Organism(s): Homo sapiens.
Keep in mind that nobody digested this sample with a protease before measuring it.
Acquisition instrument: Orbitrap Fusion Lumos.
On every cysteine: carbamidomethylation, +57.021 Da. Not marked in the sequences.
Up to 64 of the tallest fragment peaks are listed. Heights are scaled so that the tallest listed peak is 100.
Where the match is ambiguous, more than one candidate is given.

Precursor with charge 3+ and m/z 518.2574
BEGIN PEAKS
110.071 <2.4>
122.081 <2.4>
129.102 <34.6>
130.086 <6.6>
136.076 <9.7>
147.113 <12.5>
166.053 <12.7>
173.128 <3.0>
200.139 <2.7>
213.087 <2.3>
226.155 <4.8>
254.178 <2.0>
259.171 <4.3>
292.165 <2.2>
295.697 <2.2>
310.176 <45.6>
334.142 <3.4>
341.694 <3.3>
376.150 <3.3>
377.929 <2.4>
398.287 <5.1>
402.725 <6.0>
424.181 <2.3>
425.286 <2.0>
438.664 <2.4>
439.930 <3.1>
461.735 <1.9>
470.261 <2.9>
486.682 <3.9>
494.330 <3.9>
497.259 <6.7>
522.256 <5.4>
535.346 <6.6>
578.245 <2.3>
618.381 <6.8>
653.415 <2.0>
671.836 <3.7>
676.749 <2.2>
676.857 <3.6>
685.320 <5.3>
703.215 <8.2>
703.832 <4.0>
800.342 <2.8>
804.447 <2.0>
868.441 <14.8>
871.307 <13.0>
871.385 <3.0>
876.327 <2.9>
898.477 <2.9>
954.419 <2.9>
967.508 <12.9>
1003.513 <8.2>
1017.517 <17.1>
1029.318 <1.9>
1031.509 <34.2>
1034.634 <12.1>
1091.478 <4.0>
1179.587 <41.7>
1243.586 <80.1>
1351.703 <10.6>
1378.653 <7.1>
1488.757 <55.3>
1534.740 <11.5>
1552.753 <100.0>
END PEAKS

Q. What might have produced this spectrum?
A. RLKHM(ox)ADYPDYK (prob. 99%)

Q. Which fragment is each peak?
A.
- 110.071: Imm-H
- 129.102: y1-H2O
- 130.086: y1-NH3
- 136.076: Imm-Y
- 147.113: y1
- 259.171: b4-H2O(2+)
- 292.165: y2-H2O
- 310.176: y2
- 341.694: b5(2+)
- 376.150: DYP internal
- 398.287: b3
- 522.256: y4
- 535.346: b4
- 578.245: y9(2+)
- 618.381: b5-CH4SO
- 685.320: y5
- 703.832: b11(2+)
- 800.342: y6
- 804.447: b7-CH4SO
- 868.441: b7
- 871.385: y7
- 954.419: y8-CH4SO
- 967.508: b8-CH4SO
- 1003.513: a8
- 1031.509: b8
- 1091.478: y9-CH4SO
- 1179.587: b10-CH4SO
- 1243.586: b10
- 1378.653: y11-H2O
- 1552.753: precursor